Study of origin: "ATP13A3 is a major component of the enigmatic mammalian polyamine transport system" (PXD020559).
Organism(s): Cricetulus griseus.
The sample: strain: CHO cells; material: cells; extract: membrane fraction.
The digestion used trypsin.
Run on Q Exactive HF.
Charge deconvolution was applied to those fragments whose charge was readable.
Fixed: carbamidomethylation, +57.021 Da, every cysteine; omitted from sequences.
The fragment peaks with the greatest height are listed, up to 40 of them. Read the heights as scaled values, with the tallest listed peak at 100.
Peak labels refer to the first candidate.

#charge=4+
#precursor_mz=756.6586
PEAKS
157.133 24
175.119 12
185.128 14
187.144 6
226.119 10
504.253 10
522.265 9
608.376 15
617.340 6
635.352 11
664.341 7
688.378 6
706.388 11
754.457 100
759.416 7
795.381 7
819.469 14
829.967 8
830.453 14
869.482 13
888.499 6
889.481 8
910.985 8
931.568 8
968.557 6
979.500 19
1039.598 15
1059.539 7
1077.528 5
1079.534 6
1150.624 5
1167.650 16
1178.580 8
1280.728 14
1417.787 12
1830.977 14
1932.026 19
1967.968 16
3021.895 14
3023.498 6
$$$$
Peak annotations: 175.119 (y1+ +R), 754.457 (y6+), 869.482 (y7+ +D), 968.557 (y8+ +V), 1039.598 (y9+ +A), 1167.650 (y10+ +Q), 1280.728 (y11+ +L), 1417.787 (y12+ +H), 829.967 (y15++ +GLA), 1830.977 (y17+ +GD), 1932.026 (y18+ +T), 185.128 (b2+ +AL), 635.352 (b6+), 706.388 (b7+ +A), 819.469 (b8+ +L), 979.500 (b9+ +C), 1150.624 (y10-NH3+), 617.340 (b6-H2O+), 688.378 (b7-H2O+), 157.133 (a2+), 226.119 (internal PQ)
Candidates:
1. ALALEHALCLTGDGLAHLQAVDPQQLLR: secure
Modifications: only the fixed ones
Elemental formula: C132H219N39O40S
Explained intensity: 68%
Bonds covered: 16 of 27
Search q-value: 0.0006